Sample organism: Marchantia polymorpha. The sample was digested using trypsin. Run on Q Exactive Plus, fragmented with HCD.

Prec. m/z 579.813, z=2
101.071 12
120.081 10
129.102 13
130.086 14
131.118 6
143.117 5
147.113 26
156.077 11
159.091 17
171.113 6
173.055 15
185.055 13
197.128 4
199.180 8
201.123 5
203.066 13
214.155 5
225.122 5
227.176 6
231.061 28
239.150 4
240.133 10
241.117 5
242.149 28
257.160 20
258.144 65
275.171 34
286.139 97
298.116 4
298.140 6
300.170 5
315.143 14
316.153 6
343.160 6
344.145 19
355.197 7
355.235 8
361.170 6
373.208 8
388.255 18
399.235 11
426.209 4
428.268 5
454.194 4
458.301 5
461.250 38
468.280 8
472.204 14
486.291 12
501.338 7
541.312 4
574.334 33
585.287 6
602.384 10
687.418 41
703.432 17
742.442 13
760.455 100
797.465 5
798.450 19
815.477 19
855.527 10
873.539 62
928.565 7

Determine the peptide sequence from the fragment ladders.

The neutral mass is 1157.611 Da for the 2+ precursor at m/z 579.813.

y series | from C-terminus | start H2O + H+ (19.018):
y1 147.113: +128.095 = K
y2 275.171: +128.058 = Q
y3 461.250: +186.079 = W
y4 574.334: +113.084 = L/I
y5 687.418: +113.084 = L/I
y6 815.477: +128.059 = Q
y7 928.565: +113.088 = L/I
MH+ minus the last y ion: 230.05 = a gap consistent with D + D

With a proton (1.007) as the starting point, the b ladder from the N-terminus reads:
b2 231.061: +230.054 = a gap consistent with D + D
b3 344.145: +113.084 = L/I
b4 472.204: +128.059 = Q
b5 585.287: +113.083 = L/I

These singly charged ions give only part of the sequence: [230.054 Da]LQLLWQK. Read L as L or I.

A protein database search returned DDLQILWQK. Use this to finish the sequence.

Gap 230.054 -> DD (230.054)
The peptide's calculated mass is 1157.608 Da.

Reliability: 99%
Interpreted peaks: y2-NH3 at 258.144 | y5 at 687.418 | y3 at 461.250 | y2 at 275.171 | y4 at 574.334 | b2 at 231.061 | y1 at 147.113 | y2-H2O at 257.160 | b3 at 344.145 | y6-NH3 at 798.450 | y6 at 815.477 | imm(W) at 159.091 | y1-NH3 at 130.086 | b4 at 472.204 | y1-H2O at 129.102 | a2 at 203.066 | imm(Q) at 101.071 | int(LQI) at 355.235 | y7 at 928.565 | a3 at 316.153 | b5 at 585.287 | b4-H2O at 454.194 | int(QILW) at 541.312
Probable co-eluting peptide: DGLLGTTLLQK [z=2] - b2 at 173.055 | b3 at 286.139 | y3 at 388.255 | y4 at 501.338 | y5 at 602.384 | y6 at 703.432 | y7 at 760.455 | y8 at 873.539